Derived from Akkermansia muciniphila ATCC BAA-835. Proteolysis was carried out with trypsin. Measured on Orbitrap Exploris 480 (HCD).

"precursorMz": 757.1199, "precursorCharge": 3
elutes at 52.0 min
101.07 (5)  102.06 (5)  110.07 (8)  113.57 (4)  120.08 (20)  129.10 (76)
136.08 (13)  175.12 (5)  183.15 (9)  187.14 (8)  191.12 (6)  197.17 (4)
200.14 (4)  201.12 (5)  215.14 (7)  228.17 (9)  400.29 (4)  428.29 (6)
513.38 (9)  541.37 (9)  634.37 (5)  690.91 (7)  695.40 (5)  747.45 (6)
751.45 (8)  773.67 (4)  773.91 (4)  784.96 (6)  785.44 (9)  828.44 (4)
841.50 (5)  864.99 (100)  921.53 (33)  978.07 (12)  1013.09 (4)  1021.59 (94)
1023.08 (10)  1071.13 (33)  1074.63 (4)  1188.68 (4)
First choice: KVSILPLEVIVRNIAAGSFSR, strong, 90%
Mods: none; Formula: C103H177N29O28; Theoretical neutral mass: 2268.3318 Da; Bonds covered: 7 of 20; From protein: Phosphoribosylaminoimidazole-succinocarboxamide synthase (purC, B2UP00); Position in protein: 80-100; Measured neutral mass: 2268.338 Da; Order not shown by the fragments: P6-E8, V9-S20
Fragment matches:
ion	m/z
y1	175.12
y13^2+	695.40
y16^2+	864.99
y17^2+	921.53
y18^2+	978.07
y19^2+	1021.59
y20^2+	1071.13
b2	228.17
b4	428.29
b5	541.37
a4	400.29
a5	513.38
precursor-NH3^3+	751.45
internal SI	201.12
imm. E	102.06
imm. F	120.08